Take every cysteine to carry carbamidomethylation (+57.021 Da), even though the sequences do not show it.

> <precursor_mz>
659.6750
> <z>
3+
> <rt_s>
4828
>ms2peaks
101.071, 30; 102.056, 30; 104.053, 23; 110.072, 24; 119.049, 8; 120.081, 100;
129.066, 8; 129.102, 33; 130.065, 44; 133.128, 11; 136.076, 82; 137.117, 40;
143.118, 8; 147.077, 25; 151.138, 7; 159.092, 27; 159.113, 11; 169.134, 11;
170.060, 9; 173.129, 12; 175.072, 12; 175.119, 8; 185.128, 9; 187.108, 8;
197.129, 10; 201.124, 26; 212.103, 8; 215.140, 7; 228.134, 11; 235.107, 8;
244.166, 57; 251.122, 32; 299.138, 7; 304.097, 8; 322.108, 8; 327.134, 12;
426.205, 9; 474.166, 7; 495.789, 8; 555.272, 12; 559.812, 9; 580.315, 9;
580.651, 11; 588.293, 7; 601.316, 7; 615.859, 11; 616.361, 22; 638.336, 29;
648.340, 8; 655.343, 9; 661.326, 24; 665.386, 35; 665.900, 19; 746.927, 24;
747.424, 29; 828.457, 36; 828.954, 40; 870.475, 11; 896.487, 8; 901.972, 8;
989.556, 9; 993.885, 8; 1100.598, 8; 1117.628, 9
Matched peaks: 244.166 (y2 +PK); 601.316 (y5 +EDL); 989.556 (y8 +FLK); 1117.628 (y9 +Q); 615.859 (y10(2+) +L); 665.386 (y11(2+) +V); 746.927 (y12(2+) +Y); 828.457 (y13(2+) +Y); 901.972 (y14(2+) +M(ox)); 175.072 (b2 +SS); 322.108 (b3 +M(ox)); 129.102 (y1-18); 1100.598 (y9-17); 304.097 (b3-18); 147.077 (a2); 638.336 (precursor-64(3+)); 426.205 (internal-YYV); 474.166 (internal-M(ox)YY); 101.071 (immonium Q); 102.056 (immonium E); 104.053 (immonium M); 120.081 (immonium F); 136.076 (immonium Y); 747.424 (y12(2+) isotope); 828.954 (y13(2+) isotope)
Ranked matches:
1. SSM(ox)YYVLQFLKEDLPK | almost certain
Source protein: DNA-directed RNA polymerase III subunit RPC1 (POLR3A, O14802) | Species: Homo sapiens | Neutral mass: 1976.003 Da | Residues the ladder does not order: F9-K11, E12-L14, P15-K16

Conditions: Organism(s): Homo sapiens. Sample details: strain: Jurkat; extract: K-GG peptide immunoprecipitation; method: SILAC triple labelling (light/medium/heavy), basic reversed-phase fractionation; fraction: basic reversed-phase fraction 1. Protein cleavage by trypsin. Note that fragmentation was by HCD.